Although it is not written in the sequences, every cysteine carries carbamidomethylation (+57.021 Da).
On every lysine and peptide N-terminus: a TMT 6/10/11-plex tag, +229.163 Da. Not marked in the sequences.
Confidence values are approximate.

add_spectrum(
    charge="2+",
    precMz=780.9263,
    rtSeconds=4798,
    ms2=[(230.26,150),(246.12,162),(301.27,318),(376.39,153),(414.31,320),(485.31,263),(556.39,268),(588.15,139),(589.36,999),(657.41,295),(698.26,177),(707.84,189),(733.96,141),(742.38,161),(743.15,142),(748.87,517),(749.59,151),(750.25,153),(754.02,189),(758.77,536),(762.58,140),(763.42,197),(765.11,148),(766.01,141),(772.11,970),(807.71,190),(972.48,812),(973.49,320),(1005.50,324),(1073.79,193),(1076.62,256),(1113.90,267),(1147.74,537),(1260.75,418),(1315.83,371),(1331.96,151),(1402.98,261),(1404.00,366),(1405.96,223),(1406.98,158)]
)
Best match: AIAATEADTLEAR
Certainty: firm, 99%
Theoretical neutral mass: 1559.8358 Da | Mass error: +1.4 ppm | Observed mass: 1559.838 Da | Peptide ends: one end was not made by the enzyme | Stretches of unproven order: E6-D8, T9-E11, A12-R13
Matched peaks:
589.36 → y5
772.11 → p-H2O 2+
972.48 → b8
1147.74 → y11
1260.75 → y12
1315.83 → b11
1005.50 → y9
414.31 → b2
973.49 → b8 M+1
301.27 → b1
657.41 → b5
556.39 → b4
485.31 → b3
1076.62 → y10
246.12 → y2

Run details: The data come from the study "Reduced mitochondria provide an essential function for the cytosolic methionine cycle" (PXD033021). Taxonomy: Paratrimastix pyriformis. Sample conditions: material: cells; tmt channels: differential centrifugation subcellular fractions (LOPIT). Digestion: trypsin. Data were collected with CID fragmentation on Orbitrap Fusion. Low-resolution MS/MS; allow 0.5 m/z on fragment masses.